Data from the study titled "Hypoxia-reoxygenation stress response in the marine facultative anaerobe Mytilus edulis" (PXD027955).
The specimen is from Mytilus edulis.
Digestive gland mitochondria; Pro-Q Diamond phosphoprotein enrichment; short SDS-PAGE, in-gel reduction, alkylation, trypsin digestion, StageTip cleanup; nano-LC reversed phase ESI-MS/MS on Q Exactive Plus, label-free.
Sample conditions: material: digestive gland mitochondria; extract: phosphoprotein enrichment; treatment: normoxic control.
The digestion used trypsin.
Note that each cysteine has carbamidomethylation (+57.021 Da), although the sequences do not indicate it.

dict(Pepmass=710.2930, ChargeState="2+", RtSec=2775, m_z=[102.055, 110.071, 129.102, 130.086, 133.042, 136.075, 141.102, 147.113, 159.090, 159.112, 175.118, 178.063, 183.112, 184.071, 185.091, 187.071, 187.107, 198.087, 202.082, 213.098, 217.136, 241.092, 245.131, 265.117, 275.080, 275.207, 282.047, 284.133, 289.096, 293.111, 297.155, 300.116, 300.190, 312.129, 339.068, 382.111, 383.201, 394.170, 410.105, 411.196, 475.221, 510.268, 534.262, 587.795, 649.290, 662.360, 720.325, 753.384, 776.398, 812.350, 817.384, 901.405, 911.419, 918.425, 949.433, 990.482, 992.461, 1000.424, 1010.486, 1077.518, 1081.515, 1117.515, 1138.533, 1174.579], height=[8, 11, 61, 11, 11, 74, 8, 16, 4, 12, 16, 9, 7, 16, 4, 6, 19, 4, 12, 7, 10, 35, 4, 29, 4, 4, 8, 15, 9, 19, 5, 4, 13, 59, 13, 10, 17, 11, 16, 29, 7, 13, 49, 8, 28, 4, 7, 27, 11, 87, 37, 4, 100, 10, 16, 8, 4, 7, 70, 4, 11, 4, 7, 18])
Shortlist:
- NS(ph)GAVVYDSNTGR, fairly confident
PTMs: phosphorylation on S2; Chemical formula: C54H87N18O25P; Calculated mass: 1418.5827 Da; Precursor mass error: -7.9 ppm; Cleavages seen: 8 of 12; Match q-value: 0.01; Source protein: LIM and SH3 domain protein Lasp,LIM zinc-binding domain-containing Nebulette,LIM and SH3 domain protein 1 (MEDL_34503, A0A8S3SQT2); Position in protein: 235-247; Species: Mytilus edulis; Neutral mass: 1418.571 Da; Order not shown by the fragments: N1-S2, S9-G12
What each peak is: immonium Y (136.075) | y1+ (175.118) | b2-H3PO4+ (184.071) | internal SN (202.082) | b3-H3PO4+ (241.092) | b2+ (282.047) | b4-H3PO4+ (312.129) | b3+ (339.068) | a4+ (382.111) | b4+ (410.105) | b5-H3PO4+ (411.196) | b6-H3PO4+ (510.268) | y5+ (534.262) | y6+ (649.290) | y7+ (812.350) | y8+ (911.419) | y9+ (1010.486) | y10+ (1081.515)